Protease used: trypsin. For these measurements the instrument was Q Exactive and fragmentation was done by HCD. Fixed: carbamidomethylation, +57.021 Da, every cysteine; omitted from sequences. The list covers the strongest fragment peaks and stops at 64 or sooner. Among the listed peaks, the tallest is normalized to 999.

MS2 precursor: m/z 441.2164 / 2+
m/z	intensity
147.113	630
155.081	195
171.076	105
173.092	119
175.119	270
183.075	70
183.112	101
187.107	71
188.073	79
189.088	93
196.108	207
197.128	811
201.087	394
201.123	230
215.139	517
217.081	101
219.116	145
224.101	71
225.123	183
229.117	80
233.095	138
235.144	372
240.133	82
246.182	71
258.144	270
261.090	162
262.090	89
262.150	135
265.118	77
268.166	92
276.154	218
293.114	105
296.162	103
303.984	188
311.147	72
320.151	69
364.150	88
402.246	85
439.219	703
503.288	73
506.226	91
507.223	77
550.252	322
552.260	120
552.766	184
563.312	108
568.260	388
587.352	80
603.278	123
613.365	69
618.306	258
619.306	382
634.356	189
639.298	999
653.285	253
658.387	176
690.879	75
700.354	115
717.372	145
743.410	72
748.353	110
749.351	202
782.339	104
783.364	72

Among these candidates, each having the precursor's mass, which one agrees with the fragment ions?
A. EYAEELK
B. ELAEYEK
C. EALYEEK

The answer is B.

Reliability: confident
Peaks accounted for:
ion	m/z
y1	147.113
a2	215.139
b2-H2O	225.123
y2-H2O	258.144
y2	276.154
b3-H2O	296.162
y5-H2O++	311.147
y5++	320.151
internal-AEY	364.150
y3	439.219
y4-H2O	550.252
y4	568.260
y5	639.298